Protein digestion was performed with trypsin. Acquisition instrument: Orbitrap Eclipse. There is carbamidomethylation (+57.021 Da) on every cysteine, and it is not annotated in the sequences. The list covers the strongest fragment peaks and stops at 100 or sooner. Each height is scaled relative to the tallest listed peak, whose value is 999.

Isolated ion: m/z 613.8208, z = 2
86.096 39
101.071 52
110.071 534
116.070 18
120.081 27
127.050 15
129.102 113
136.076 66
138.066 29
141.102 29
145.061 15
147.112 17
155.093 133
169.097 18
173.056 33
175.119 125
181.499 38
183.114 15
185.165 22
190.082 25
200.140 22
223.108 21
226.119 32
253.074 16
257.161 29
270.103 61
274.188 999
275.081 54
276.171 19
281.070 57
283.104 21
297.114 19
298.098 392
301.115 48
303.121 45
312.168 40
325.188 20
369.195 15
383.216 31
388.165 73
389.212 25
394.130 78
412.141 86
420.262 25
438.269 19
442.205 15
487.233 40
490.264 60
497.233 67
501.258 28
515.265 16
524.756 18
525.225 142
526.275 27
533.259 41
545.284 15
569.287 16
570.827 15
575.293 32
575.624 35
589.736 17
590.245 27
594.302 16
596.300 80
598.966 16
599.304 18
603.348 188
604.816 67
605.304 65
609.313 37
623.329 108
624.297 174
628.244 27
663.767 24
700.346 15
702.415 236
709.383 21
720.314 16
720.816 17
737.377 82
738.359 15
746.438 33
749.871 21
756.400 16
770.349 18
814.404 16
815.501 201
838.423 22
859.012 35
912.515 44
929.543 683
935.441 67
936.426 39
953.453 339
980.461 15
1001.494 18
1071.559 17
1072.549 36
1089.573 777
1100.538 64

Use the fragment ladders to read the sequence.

The precursor m/z of 613.8208 at charge 2+ translates to a neutral mass of 1225.627 Da.

y series, reading in from the C-terminus, initial value water plus a proton (19.018):
y1 175.119: +156.101 = R
y2 274.188: +99.069 = V
y3 389.212: +115.024 = D
y4 490.264: +101.052 = T
y5 603.348: +113.084 = L/I
y6 702.415: +99.067 = V
y7 815.501: +113.086 = L/I
y8 929.543: +114.042 = N
y9 1089.573: +160.030 = C(+57.02)
From the last y ion to the intact peptide (MH+): 137.06 = H

From the N-terminus, the b series, with one proton (1.007) as its origin:
b2 298.098: +297.091 = perhaps C(+57.02) + H (order unknown)
b3 412.141: +114.043 = N
b4 525.225: +113.084 = L/I
b5 624.297: +99.072 = V
b6 737.377: +113.080 = L/I
b7 838.423: +101.046 = T
b8 953.453: +115.030 = D
Taking water and the last b ion from MH+ leaves 255.17 = perhaps R + V (order unknown)

The peptide matched here is HCNLVLTDVR; its mass is calculated as 1225.624 Da. Note that the steps do not separate L from I.

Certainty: 0.99
Fragment matches: 86.096 imm L/I, 110.071 imm H, 175.119 y1, 257.161 y2-17, 270.103 a2, 274.188 y2, 275.081 int. CN, 298.098 b2, 369.195 b6^2+, 388.165 int. CNL, 389.212 y3, 394.130 b3-18, 412.141 b3, 487.233 int. CNLV, 490.264 y4, 497.233 a4, 525.225 b4, 596.300 a5, 603.348 y5, 604.816 p-18^2+, 605.304 p-17^2+, 624.297 b5, 702.415 y6, 709.383 a6, 737.377 b6, 815.501 y7, 838.423 b7, 912.515 y8-17, 929.543 y8, 935.441 b8-18, 936.426 b8-17, 953.453 b8, 1071.559 y9-18, 1072.549 y9-17, 1089.573 y9